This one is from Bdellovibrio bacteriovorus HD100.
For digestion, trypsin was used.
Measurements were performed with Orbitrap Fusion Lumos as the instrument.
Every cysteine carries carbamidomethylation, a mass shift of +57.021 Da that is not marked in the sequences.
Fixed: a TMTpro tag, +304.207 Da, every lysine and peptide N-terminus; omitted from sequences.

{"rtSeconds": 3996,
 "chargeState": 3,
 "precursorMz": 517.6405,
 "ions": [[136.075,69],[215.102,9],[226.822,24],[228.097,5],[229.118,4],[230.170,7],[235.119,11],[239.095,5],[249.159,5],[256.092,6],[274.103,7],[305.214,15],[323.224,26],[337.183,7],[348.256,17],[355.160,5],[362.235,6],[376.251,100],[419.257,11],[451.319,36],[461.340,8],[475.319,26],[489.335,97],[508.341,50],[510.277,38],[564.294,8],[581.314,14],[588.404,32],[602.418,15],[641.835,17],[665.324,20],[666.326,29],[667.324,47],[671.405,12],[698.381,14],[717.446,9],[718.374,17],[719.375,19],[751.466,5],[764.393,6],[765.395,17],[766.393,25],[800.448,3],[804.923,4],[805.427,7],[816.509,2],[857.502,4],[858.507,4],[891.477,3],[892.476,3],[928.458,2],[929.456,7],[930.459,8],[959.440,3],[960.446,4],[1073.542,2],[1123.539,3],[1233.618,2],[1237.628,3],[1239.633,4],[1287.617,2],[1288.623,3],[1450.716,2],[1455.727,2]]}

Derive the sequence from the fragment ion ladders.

The precursor's neutral mass is 1549.900 Da, given m/z 517.6405 and charge 3+.

Reading the y ions from the C-terminus, with water plus a proton (19.018) as the start:
y1 451.319: +432.301 = K(+304.21)
y3 671.405: +220.086 = possibly G + Y
y4 800.448: +129.043 = E
From: last y ion; to: whole peptide (MH+); difference: 750.46 = a stretch of undetermined residues

b series read N-terminus first; origin at a proton (1.007):
b1 362.235: +361.228 = G with the terminal +304.21
b2 475.319: +113.084 = L/I
b3 588.404: +113.085 = L/I
b4 751.466: +163.062 = Y

Reading, N- to C-terminus: GLLYE[220.086]K (unresolved stretches are given as masses). L stands for leucine or isoleucine, which have the same mass.

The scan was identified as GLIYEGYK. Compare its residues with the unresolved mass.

- GY: calculated 220.085, observed 220.086
The whole peptide comes to 1549.900 Da, against 1549.900 measured.

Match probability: 98%
Explained peaks:
- 136.08: imm(Y)
- 305.21: tag ion
- 362.24: b1
- 451.32: y1
- 475.32: b2
- 588.40: b3
- 671.41: y3
- 751.47: b4
- 800.45: y4